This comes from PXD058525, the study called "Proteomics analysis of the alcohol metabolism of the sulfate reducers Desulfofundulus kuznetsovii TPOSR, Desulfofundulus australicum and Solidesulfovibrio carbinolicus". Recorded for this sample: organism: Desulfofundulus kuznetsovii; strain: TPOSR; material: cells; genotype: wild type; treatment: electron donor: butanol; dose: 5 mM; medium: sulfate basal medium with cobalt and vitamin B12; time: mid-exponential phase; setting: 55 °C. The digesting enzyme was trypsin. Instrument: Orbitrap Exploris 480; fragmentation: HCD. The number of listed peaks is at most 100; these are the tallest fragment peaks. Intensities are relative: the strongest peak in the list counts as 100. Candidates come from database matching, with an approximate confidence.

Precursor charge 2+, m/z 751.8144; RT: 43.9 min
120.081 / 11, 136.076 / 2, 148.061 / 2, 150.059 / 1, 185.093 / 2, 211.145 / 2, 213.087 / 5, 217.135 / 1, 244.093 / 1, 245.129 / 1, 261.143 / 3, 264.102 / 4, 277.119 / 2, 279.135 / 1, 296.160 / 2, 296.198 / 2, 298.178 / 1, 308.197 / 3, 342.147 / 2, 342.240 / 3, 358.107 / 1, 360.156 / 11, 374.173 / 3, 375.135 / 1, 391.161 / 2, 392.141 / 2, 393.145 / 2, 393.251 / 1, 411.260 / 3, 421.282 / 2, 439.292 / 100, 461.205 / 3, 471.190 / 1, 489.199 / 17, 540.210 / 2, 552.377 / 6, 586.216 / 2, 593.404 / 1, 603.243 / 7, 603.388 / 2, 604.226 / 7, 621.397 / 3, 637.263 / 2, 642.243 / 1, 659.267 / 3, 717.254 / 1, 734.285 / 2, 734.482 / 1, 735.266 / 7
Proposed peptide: DNTEEDIDYFLE, 30% or none of these, 70%
Annotated peaks: 120.081: imm(F); 136.076: imm(Y); 148.061: y1; 261.143: y2